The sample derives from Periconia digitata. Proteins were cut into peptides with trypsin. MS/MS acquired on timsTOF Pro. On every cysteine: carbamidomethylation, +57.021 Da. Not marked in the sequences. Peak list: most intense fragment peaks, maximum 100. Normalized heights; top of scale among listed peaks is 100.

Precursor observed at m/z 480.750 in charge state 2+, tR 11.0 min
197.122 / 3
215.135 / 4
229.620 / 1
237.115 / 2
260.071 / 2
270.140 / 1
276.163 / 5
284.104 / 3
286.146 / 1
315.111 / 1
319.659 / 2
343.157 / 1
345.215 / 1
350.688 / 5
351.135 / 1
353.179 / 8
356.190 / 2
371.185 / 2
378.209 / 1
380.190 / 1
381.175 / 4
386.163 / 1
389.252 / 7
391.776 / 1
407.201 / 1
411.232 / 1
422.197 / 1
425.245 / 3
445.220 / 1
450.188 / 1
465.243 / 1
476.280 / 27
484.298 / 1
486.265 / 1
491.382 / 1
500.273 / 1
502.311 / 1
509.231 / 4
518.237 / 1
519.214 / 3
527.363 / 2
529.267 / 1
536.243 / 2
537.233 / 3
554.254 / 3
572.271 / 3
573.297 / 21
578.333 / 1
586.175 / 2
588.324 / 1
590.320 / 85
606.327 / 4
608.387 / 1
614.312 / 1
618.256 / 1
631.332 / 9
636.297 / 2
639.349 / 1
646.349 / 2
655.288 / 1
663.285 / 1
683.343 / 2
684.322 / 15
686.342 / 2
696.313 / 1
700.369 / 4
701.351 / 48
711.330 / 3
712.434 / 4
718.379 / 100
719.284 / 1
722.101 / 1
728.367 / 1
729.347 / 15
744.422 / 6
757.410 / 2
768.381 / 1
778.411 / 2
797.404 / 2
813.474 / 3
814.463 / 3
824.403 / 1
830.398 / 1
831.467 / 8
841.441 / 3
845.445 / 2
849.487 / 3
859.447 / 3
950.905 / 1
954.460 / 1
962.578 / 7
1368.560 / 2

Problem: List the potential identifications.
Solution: ELQNSITR
Assignment confidence: fairly high

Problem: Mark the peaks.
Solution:
215.135 → a2
276.163 → y2
350.688 → y6-H2O^2+
353.179 → b3-H2O
356.190 → int LQN
371.185 → b3
389.252 → y3
476.280 → y4
554.254 → b5-H2O
572.271 → b5
573.297 → y5-NH3
590.320 → y5
700.369 → y6-H2O
701.351 → y6-NH3
718.379 → y6
768.381 → b7-H2O
831.467 → y7

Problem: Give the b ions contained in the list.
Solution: b3 and b5.

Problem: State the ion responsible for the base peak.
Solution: At m/z 718.379: y6, corresponding to the last 6 residues (QNSITR), charge 1+.